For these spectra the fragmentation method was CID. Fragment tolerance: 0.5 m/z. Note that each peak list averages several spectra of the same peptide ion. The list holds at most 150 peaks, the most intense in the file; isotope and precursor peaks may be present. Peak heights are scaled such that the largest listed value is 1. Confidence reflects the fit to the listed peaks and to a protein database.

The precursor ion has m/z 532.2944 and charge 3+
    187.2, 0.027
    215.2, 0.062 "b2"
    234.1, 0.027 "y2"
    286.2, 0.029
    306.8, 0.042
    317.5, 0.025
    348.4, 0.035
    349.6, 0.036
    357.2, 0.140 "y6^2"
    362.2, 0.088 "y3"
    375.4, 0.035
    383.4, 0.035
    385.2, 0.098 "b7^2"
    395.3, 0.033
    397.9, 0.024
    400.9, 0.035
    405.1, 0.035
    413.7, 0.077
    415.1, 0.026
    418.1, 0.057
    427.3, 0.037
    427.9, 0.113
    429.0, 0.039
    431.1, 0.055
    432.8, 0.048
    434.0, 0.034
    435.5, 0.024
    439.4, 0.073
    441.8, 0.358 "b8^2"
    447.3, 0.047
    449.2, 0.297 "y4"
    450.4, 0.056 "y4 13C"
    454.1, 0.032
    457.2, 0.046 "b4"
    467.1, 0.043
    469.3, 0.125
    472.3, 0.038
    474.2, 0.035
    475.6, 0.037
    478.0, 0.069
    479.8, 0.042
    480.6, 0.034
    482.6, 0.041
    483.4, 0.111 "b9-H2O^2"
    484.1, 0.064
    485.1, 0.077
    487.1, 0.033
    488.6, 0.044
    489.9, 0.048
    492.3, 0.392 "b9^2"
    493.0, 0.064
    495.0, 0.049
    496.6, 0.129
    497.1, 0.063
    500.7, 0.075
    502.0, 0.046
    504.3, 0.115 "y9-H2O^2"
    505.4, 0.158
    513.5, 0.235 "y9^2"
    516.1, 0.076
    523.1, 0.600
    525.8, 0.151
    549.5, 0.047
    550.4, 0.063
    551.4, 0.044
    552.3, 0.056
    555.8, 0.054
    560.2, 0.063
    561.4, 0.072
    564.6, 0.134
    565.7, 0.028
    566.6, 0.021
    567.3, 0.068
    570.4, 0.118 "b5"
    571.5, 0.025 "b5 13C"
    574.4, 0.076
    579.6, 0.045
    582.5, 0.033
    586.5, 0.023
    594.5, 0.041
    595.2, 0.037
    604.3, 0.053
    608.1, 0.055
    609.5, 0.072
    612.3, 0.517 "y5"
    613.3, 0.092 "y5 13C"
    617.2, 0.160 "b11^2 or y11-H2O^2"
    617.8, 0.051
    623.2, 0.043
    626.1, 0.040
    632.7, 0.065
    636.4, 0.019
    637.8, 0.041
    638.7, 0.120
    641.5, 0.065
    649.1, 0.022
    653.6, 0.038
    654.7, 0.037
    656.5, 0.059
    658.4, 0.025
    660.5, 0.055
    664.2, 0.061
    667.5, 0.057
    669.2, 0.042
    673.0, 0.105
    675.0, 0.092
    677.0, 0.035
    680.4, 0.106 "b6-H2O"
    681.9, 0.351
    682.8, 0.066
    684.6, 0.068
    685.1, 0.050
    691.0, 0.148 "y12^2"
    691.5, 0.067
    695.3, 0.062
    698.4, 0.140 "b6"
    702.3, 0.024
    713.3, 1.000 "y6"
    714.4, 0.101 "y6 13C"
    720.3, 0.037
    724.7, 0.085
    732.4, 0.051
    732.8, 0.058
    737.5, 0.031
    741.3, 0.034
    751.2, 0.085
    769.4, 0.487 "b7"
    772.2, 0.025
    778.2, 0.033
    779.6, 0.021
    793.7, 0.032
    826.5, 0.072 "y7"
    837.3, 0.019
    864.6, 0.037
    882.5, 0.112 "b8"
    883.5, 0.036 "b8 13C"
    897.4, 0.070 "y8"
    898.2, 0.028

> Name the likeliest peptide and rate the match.
LTELIQAITYSQSK - confident